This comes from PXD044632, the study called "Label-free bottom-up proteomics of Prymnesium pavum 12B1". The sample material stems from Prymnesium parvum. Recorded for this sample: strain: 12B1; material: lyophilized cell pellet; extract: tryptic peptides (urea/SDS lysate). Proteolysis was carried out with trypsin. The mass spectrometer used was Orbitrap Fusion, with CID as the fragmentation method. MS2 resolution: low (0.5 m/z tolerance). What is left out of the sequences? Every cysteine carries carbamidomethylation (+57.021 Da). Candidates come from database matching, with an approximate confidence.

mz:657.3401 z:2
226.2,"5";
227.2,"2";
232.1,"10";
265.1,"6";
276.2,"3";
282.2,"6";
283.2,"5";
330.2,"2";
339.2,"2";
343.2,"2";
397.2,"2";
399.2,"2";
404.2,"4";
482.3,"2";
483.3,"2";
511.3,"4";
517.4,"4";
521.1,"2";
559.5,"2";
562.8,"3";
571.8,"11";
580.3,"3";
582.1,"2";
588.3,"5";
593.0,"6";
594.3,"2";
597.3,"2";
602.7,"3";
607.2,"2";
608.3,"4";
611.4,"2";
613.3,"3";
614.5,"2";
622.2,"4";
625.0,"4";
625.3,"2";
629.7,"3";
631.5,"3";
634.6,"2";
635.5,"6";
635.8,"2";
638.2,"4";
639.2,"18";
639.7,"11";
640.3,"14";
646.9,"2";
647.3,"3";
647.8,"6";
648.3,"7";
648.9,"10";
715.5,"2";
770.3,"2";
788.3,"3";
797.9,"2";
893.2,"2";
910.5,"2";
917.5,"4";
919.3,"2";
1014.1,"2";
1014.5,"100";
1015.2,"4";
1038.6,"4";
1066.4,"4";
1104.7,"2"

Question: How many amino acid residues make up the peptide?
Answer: The peptide is 12 residues long.

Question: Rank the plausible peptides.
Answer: GNKPEEAALQTR, 99%

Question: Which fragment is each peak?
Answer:
m/z 276.2: y2+
m/z 404.2: y3+
m/z 517.4: y4+
m/z 588.3: y5+
m/z 330.2: y6++
m/z 917.5: y8+
m/z 1014.5: y9+
m/z 571.8: y10++
m/z 397.2: b4+
m/z 910.5: b9+
m/z 1038.6: b10+
m/z 770.3: y7-H2O+
m/z 282.2: b3-H2O+
m/z 638.2: b6-NH3+
m/z 648.3: precursor-H2O++

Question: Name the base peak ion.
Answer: That peak, m/z 1014.5, is y9+: the last 9 residues (PEEAALQTR), charge 1+.

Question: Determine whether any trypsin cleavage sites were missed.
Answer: None present.